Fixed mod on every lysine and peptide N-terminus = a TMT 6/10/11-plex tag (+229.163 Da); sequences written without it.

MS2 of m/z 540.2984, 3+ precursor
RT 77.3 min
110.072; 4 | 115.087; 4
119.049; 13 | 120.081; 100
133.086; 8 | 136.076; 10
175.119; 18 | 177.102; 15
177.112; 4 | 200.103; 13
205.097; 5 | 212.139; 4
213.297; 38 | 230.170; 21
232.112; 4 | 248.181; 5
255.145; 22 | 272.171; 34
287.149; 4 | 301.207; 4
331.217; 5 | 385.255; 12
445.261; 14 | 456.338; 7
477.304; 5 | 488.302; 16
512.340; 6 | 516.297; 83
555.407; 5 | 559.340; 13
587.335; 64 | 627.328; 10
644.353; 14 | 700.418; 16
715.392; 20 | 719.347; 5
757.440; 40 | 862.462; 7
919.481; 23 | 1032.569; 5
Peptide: TNAALGFAQMLPR (confident)
Modified residues: only the fixed ones
Monoisotopic mass: 1617.8864 Da
Explained intensity: 82%
Backbone bonds with an ion: 11 of 12
Protein match: SPG7 matrix AAA peptidase subunit, paraplegin (SPG7, A0A3Q2HY40)
Precursor neutral mass: 1617.873 Da
Explained peaks: 120.081 is immonium F, 516.297 is b3, 587.335 is b4, 757.440 is b6, 272.171 is y2, 919.481 is y8, 255.145 is y2-NH3, 230.170 is whole tag, 715.392 is y6, 175.119 is y1, 700.418 is b5, 488.302 is a3, 177.102 is int(GF-CO), 445.261 is b2, 644.353 is y5, 559.340 is a4, 200.103 is int(AQ), 385.255 is y3, 627.328 is y5-NH3, 862.462 is y7, 1032.569 is y9, 331.217 is b1, 205.097 is int(GF)

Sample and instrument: The sample analysed here came from Equus caballus. Conditions of this sample: strain: Warmblood; material: gluteus medius muscle; mixed groups: myofibrillar myopathy and control horses in one TMT10 set; extract: RIPA buffer protein extract, tryptic peptides. The digestion used trypsin. The instrument was Q Exactive HF.